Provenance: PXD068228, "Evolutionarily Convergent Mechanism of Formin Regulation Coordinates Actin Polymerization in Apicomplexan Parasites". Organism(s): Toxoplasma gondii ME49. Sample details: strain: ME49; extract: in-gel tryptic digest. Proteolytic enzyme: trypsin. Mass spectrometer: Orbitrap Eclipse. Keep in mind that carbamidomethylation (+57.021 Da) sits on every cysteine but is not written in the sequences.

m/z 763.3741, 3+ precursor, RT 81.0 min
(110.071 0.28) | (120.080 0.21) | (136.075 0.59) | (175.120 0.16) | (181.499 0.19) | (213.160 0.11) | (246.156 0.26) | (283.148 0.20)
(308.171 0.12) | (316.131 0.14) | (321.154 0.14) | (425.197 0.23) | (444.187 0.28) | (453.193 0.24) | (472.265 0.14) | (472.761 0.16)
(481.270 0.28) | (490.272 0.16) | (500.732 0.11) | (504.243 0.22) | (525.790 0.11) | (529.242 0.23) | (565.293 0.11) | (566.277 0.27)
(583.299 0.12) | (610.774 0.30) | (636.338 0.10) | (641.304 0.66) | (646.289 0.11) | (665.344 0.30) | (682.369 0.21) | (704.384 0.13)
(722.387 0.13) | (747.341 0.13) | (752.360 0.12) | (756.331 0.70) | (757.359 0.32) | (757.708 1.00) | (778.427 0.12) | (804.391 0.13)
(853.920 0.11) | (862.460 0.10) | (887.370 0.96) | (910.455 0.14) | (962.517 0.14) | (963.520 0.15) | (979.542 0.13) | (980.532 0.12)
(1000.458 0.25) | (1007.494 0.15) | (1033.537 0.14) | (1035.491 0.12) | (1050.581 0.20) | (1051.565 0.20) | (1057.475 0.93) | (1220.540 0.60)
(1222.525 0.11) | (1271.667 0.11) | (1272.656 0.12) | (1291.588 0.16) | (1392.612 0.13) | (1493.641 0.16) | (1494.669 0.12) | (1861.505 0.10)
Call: QFGHLVLTTAYGIMDHEEAR
Certainty: 99%
Modified residues: none
Molecular formula: C101H154N28O31S
Bond coverage: 14 of 19
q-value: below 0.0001
Measured neutral mass: 2287.100 Da
Annotation: 175.120 y1, 246.156 y2, 504.243 y4, 641.304 y5, 321.154 y5(2+), 756.331 y6, 887.370 y7, 444.187 y7(2+), 1000.458 y8, 500.732 y8(2+), 1057.475 y9, 529.242 y9(2+), 1220.540 y10, 610.774 y10(2+), 1291.588 y11, 646.289 y11(2+), 1392.612 y12, 747.341 y13(2+), 583.299 b5, 682.369 b6, 316.131 b3-NH3, 453.193 b4-NH3, 565.293 b5-H2O, 566.277 b5-NH3, 283.148 b5-H2O(2+), 665.344 b6-NH3, 778.427 b7-NH3, 979.542 b9-H2O, 980.532 b9-NH3, 490.272 b9-H2O(2+), 1050.581 b10-H2O, 1051.565 b10-NH3, 525.790 b10-H2O(2+), 757.708 prec-NH3(3+), 213.160 int(LV), 308.171 int(GHL), 110.071 immonium H, 120.080 immonium F, 136.075 immonium Y